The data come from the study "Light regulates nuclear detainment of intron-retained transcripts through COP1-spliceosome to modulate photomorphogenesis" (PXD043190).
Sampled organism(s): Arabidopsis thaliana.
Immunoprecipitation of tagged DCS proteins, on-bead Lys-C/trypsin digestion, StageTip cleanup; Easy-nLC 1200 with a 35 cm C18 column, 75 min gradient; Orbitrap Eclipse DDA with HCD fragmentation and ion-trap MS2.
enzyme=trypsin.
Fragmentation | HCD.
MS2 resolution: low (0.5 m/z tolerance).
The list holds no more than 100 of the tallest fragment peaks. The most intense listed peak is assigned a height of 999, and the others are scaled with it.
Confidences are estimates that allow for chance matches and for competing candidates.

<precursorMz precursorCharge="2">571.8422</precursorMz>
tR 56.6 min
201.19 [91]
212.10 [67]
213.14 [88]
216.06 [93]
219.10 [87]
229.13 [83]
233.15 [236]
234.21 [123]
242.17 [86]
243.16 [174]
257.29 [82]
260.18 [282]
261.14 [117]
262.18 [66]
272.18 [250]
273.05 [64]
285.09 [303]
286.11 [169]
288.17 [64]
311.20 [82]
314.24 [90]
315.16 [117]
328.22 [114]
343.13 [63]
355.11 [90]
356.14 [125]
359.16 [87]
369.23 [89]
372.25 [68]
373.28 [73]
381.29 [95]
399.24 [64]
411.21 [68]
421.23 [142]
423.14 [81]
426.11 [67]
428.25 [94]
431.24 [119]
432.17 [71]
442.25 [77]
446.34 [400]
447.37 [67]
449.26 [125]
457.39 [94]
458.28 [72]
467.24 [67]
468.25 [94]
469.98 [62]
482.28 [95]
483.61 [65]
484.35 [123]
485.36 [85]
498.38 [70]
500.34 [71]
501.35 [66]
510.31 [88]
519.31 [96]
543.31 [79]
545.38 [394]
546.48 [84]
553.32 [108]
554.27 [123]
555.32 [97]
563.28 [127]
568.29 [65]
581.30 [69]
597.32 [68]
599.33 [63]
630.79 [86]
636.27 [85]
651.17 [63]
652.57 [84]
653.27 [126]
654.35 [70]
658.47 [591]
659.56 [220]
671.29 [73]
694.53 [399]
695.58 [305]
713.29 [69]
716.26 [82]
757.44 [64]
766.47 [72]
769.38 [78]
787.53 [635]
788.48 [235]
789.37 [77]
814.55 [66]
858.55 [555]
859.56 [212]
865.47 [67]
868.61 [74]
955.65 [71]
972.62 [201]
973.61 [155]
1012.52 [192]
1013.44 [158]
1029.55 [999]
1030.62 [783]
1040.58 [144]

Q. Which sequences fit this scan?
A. IGNAELVSVLK, 0.99

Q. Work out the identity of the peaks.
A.
  260.18 y2 +LK
  359.16 y3 +V
  446.34 y4 +S
  545.38 y5 +V
  658.47 y6 +L
  787.53 y7 +E
  858.55 y8 +A
  972.62 y9 +N
  1029.55 y10 +G
  285.09 b3 +IGN
  356.14 b4 +A
  242.17 y2-H2O
  243.16 y2-NH3
  955.65 y9-NH3
  467.24 b5-H2O
  468.25 b5-NH3
  581.30 b6-NH3
  766.47 b8-H2O
  865.47 b9-H2O
  328.22 a4
  447.37 y4 isotope
  546.48 y5 isotope
  659.56 y6 isotope
  788.48 y7 isotope
  859.56 y8 isotope
  973.61 y9 isotope
  1030.62 y10 isotope